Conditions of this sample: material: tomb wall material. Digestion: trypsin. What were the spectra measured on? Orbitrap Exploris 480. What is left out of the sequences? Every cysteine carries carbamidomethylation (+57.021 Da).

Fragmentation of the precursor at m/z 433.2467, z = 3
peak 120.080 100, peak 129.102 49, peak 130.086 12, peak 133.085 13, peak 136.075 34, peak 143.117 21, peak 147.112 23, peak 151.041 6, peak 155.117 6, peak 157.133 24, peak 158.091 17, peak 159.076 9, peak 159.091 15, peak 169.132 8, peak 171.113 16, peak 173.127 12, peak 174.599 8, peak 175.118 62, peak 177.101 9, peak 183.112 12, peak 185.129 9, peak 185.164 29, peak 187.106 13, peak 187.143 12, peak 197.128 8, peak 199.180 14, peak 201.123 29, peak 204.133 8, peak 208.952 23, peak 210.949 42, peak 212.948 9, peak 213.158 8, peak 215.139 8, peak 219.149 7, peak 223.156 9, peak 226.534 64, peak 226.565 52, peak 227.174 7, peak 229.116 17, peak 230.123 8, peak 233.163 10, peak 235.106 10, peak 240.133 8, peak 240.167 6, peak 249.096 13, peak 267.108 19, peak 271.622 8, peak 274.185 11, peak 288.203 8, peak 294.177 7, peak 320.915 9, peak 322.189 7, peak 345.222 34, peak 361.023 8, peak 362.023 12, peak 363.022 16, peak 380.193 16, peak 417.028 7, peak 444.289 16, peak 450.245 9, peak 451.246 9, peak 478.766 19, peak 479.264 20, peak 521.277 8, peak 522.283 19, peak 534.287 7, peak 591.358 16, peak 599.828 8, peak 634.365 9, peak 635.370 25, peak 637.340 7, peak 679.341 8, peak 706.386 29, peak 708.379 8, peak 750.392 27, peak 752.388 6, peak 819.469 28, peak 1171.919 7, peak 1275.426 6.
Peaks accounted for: no assignments
Interpretation: no confident match
Observed mass: 1296.718 Da